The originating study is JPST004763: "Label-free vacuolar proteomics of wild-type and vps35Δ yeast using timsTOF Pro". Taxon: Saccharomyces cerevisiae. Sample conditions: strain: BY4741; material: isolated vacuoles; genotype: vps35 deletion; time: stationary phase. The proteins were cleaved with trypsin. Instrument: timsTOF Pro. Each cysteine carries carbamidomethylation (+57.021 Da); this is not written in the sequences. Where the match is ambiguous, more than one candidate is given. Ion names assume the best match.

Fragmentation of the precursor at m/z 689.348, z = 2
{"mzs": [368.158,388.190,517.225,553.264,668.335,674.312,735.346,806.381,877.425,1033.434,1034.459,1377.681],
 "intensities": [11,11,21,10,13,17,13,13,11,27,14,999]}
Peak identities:
b6+: 674.312
b9+: 1033.434
b9++: 517.225
parent+: 1377.681
First choice: ARDTTEETEVVK
Probability: 0.60
Next best: -